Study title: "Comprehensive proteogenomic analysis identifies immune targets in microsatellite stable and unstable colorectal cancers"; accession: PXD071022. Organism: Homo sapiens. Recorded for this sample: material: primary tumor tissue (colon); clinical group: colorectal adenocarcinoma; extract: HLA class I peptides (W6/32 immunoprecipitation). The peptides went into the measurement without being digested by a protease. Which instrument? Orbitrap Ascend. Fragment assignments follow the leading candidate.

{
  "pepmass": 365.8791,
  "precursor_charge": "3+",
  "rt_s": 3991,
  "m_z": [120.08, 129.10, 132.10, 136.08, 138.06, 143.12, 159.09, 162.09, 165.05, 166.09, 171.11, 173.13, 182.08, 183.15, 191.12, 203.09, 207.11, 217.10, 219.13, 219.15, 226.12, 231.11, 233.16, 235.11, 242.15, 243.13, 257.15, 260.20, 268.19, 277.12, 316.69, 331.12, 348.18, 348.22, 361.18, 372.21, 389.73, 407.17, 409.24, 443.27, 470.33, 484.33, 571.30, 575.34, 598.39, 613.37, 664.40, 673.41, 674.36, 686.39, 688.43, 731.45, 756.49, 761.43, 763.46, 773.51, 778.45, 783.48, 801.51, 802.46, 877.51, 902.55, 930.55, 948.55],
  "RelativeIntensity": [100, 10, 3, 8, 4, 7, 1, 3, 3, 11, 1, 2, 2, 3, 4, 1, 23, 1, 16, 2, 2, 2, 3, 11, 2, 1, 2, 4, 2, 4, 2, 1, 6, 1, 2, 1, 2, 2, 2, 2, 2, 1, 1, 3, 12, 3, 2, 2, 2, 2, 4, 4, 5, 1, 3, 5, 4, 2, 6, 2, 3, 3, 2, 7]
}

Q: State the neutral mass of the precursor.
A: Neutral mass: 1094.615 Da; formula: (m/z − 1.00728) × 3.

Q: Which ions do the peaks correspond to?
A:
  120.08 imm F
  166.09 y1
  948.55 y8
  143.12 int(AV-CO)
  778.45 y6
  277.12 y2-H2O
  191.12 a2
  877.51 y7
  930.55 b8
  664.40 y5
  389.73 y6(2+)
  783.48 b7-H2O
  484.33 int(NKKI)
  243.13 int(IE)
  171.11 int(AV)
  761.43 y6-NH3

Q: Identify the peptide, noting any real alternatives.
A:
  FAVNKKIEF [0.99]

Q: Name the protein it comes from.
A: Inositol monophosphatase 1 (IMPA1, P29218), residues 111 to 119.

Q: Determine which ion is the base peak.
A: m/z: 120.08 | Ion: imm F | Description: the immonium ion of phenylalanine